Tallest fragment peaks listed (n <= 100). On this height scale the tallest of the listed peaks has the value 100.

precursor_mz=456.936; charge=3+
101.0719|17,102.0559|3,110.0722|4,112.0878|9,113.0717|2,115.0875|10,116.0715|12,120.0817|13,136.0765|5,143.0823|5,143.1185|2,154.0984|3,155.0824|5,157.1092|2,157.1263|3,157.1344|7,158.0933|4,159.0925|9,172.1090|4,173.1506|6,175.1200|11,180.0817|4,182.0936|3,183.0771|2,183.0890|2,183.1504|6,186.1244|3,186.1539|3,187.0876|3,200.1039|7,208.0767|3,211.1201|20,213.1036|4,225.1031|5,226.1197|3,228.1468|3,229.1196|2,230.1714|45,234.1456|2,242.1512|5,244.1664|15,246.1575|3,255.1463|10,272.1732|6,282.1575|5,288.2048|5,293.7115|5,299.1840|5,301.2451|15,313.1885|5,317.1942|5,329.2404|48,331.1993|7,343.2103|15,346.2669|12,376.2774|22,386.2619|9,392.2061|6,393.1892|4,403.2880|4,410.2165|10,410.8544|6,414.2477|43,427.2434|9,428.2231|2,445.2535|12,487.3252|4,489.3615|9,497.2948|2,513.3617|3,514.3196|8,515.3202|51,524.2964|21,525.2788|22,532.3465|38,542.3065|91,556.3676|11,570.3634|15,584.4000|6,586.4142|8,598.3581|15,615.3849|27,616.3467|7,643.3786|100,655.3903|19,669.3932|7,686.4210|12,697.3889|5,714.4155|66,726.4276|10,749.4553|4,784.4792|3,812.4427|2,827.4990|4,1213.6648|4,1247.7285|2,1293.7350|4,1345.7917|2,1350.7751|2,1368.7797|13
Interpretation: (+229.16)-VWQAIQAARP
Estimated confidence: almost certain, 99%
Modifications: a TMT 6/10/11-plex tag on the N-terminus
Molecular formula: C60[13C]4H102N17[15N]O15
Backbone bonds with an ion: 9 of 9
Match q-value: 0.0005
Protein's organism: Cupriavidus necator
Neutral mass: 1367.786 Da
Order not shown by the fragments: none
Assignments: 101.0719 -> imm Q; 112.0878 -> imm R-NH3; 115.0875 -> internal-AA-CO; 116.0715 -> y1+; 143.0823 -> internal-AA; 159.0925 -> imm W; 172.1090 -> y3++; 200.1039 -> internal-QA; 228.1468 -> internal-AR; 230.1714 -> whole tag; 242.1512 -> internal-IQ; 255.1463 -> y2-NH3+; 272.1732 -> y2+; 299.1840 -> internal-AAR; 301.2451 -> a1+; 313.1885 -> internal-QAI; 329.2404 -> b1+; 343.2103 -> y3+; 414.2477 -> y4+; 427.2434 -> internal-QAAR; 487.3252 -> a2+; 515.3202 -> b2+; 525.2788 -> y5-NH3+; 542.3065 -> y5+; 615.3849 -> a3+; 643.3786 -> b3+; 655.3903 -> y6+; 686.4210 -> a4+; 697.3889 -> b4-NH3+; 714.4155 -> b4+; 726.4276 -> y7+; 827.4990 -> b5+

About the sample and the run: Sampled organism(s): Cupriavidus necator H16. The sample: strain: H16; material: cells. The protease used was trypsin. Spectra from Q Exactive. Processing: isotope clusters collapsed and converted to charge 1; other peaks left as measured.